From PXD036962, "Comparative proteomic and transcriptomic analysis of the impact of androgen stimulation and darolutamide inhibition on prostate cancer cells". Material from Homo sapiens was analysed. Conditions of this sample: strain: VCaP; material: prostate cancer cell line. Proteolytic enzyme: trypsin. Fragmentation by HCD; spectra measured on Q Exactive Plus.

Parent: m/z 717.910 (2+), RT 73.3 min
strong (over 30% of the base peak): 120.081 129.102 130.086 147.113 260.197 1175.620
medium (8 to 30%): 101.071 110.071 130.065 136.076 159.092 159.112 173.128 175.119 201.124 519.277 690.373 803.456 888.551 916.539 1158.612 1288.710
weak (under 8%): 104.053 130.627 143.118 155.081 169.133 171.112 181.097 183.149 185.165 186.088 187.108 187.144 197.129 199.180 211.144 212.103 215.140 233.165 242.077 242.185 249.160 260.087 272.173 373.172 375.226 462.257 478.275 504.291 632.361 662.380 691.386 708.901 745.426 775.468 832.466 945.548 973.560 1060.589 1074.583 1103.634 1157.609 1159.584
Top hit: RLYAWLLGSDIK - very strong
Calculated mass: 1433.8031 Da
Explained intensity: 65%
Source protein: Protein DOP1B (DOP1B, Q9Y3R5)
Position in protein: 295-306
Species: Homo sapiens
Residues whose order the peaks leave open: R1-A4
Ions assigned:
  147.113 y1
  260.197 y2
  375.226 y3
  462.257 y4
  519.277 y5
  632.361 y6
  504.291 b4
  690.373 b5
  803.456 b6
  916.539 b7
  973.560 b8
  1060.589 b9
  1175.620 b10
  1288.710 b11
  129.102 y1-H2O
  130.086 y1-NH3
  242.185 y2-H2O
  478.275 b8-H2O^2
  1157.609 b10-H2O
  662.380 a5
  888.551 a7
  708.901 precursor-H2O^2
  143.118 internal LG-CO
  171.112 internal LG
  242.077 internal GSD-H2O
  260.087 internal GSD
  373.172 internal LGSD
  136.076 imm Y
  159.092 imm W